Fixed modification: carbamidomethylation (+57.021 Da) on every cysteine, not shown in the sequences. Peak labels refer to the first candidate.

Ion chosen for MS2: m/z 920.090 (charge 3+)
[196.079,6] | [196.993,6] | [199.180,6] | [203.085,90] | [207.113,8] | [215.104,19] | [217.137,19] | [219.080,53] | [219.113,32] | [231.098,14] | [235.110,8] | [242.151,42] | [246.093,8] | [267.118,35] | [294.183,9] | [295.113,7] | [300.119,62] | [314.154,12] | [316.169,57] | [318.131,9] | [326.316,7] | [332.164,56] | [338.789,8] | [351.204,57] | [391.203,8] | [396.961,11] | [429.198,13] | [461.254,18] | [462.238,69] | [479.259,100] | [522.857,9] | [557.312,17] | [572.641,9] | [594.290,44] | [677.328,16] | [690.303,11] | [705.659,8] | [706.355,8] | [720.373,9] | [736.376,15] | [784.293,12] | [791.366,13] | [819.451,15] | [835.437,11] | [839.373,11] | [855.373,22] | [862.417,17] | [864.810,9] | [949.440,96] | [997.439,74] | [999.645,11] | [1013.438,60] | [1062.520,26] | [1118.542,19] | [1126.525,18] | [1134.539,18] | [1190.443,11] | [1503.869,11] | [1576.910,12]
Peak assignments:
294.183  y2
351.204  y3
479.259  y4
594.290  y5
855.373  y7
1013.438  y9
1126.525  y10
203.085  b2
316.169  b3
557.312  b5
720.373  b6
819.451  b7
461.254  y4-18
462.238  y4-17
677.328  y6-64
791.366  y7-64
949.440  y9-64
1062.520  y10-64
207.113  int. AY-28
219.080  int. SM
231.098  int. TE
235.110  int. AY
242.151  int. LQ
267.118  int. YM-28
295.113  int. YM
300.119  int. TES-18
314.154  int. MLS-18
318.131  int. TES
332.164  int. MLS
Sequence: MAILQYVTESMAYMLSANM(+15.99)DQGFK - leaning, 80%; MAILQYVTESMAYM(+15.99)LSANMDQGFK - doubtful, 10%; MAILQYVTESM(+15.99)AYMLSANMDQGFK - doubtful, 10%
Same sequence; the site is what is uncertain.
Species: Mus musculus; Neutral mass: 2757.248 Da

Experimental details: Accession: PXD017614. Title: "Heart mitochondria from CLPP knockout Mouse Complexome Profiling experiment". Sample: Mus musculus. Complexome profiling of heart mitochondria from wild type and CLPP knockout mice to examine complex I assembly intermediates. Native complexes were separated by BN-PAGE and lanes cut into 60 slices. Conditions of this sample: material: heart mitochondria; extract: digitonin, BN-PAGE gel slices. The enzyme used for digestion was trypsin. MS used: Q Exactive. Fragment m/z values are singly charged equivalents where a charge could be assigned, and as recorded otherwise.